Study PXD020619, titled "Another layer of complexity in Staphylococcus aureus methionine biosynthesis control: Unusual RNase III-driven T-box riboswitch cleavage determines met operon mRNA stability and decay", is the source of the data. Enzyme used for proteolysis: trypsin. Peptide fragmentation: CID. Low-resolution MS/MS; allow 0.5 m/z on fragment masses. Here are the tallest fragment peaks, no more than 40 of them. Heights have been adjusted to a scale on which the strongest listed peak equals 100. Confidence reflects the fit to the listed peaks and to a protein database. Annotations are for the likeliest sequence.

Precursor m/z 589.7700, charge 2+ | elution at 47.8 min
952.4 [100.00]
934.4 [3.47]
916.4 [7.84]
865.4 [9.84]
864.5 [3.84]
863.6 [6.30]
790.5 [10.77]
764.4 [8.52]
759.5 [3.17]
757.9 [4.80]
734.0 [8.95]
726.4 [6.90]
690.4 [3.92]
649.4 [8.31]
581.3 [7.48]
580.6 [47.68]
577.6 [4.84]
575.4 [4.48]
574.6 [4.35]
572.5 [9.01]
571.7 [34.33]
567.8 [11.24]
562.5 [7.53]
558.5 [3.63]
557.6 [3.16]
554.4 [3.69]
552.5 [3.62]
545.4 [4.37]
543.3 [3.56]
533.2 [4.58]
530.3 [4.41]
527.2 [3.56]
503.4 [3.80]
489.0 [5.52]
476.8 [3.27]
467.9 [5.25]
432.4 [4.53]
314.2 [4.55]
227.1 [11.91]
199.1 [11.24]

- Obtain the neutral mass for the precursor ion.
  Computed: 1177.525 Da. Method: (m/z − 1.00728) × 2.

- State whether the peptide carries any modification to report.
  Modifications to report: none.

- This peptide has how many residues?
  Peptide length = 10 residues.

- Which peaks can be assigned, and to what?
  y5 (649.4) | y6 +D (764.4) | y7 +T (865.4) | y8 +S (952.4) | y8^2 (476.8) | y9^2 +I (533.2) | b2 +LI (227.1) | b3 +S (314.2) | b5 +TD (530.3) | y4-17 (545.4) | y8-18 (934.4) | a2 (199.1) | parent-18^2 (580.6)

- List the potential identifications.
  * LISTDSYEHN	99%

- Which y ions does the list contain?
  y5, y6, y7, y8 and y9.

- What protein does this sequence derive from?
  Uncharacterized protein (NWMN_0267, A0A0H3K6P7), residues 151 to 160.